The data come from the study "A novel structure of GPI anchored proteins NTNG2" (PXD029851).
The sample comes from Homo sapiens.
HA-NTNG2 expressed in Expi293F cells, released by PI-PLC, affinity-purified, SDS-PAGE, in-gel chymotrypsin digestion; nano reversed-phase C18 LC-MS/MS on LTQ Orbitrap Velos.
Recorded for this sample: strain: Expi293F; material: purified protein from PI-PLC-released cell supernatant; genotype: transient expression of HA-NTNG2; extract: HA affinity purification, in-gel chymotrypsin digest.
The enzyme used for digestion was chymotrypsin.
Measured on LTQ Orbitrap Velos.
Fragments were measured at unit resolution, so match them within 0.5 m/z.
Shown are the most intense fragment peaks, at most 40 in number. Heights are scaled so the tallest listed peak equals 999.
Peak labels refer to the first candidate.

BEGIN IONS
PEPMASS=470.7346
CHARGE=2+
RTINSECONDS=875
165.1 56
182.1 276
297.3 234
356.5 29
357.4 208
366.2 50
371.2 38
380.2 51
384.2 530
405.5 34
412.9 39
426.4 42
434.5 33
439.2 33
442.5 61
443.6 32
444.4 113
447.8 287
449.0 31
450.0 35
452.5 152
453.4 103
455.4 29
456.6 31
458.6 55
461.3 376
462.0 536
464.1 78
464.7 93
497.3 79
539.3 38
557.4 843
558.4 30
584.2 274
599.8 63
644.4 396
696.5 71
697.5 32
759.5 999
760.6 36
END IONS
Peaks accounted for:
y1 +Y: 182.1
y2 +D: 297.3
y3 +S: 384.2
y4 +L: 497.3
y5 +S: 584.2
b3 +KDI: 357.4
b4 +S: 444.4
b5 +L: 557.4
b6 +S: 644.4
b7 +D: 759.5
y1-NH3: 165.1
y3-H2O: 366.2
b4-H2O: 426.4
b5-H2O: 539.3
p-H2O++: 462.0
b5 iso1: 558.4
b7 iso1: 760.6
Match: KDISLSDY
Confidence: 0.99
Lower-ranked matches: none
Error: -0.3 ppm; Explained intensity: 73%; Bonds covered: 5 of 7; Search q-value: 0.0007; Protein: Peroxiredoxin-1 (PRDX1, Q06830); Residues: 27-34; Taxon: Homo sapiens; Neutral mass: 939.455 Da